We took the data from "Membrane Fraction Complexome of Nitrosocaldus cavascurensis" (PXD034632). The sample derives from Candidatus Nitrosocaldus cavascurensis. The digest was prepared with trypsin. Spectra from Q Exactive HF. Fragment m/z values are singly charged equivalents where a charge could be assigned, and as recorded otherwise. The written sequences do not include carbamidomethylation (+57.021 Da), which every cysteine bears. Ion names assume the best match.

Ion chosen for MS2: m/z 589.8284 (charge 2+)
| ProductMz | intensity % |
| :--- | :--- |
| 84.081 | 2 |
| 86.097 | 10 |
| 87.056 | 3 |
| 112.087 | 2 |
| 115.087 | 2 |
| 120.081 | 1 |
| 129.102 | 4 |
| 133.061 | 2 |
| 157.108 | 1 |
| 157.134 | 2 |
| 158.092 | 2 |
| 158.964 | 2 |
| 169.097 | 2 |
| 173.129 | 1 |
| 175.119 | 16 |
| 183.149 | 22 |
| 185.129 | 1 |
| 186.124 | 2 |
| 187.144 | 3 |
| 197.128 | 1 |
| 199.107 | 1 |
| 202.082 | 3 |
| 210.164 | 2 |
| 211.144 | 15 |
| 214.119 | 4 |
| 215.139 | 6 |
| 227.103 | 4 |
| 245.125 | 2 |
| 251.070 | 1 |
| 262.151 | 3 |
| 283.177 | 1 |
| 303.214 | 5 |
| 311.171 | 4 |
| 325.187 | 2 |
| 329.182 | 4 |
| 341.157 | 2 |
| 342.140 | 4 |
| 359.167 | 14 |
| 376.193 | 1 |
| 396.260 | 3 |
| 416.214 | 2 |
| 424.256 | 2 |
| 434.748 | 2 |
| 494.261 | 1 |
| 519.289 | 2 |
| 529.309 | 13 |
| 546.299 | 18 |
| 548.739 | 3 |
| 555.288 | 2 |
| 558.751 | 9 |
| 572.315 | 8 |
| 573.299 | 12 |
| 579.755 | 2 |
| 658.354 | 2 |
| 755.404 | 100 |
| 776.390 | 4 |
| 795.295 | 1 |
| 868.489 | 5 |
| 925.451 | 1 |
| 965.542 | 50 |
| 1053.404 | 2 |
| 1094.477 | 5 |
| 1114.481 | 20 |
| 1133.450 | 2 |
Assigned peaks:
84.081,Imm-K-NH3
86.097,Imm-L/I
87.056,a2
112.087,Imm-R-NH3
157.108,y1-H2O
158.092,y1-NH3
175.119,y1
183.149,int. PL-CO
186.124,a3
197.128,int. VP
199.107,int. PE-CO
211.144,int. PL
214.119,b3
227.103,int. PE
283.177,a4
303.214,y2
311.171,b4
396.260,a5
424.256,b5
434.748,y7^2
494.261,b10-NH3^2
529.309,y4
658.354,y5
755.404,y6
868.489,y7
965.542,y8
Proposed sequence: GGVPLPEPEKR, secure, 99%
Chemical formula: C52H87N15O16
Calculated monoisotopic mass: 1177.6455 Da
Error: -2.8 ppm
Share of listed intensity explained: 63%
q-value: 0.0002
Species: Candidatus Nitrosocaldus
Order not fixed by the main ion series: G1-V3, P8-E9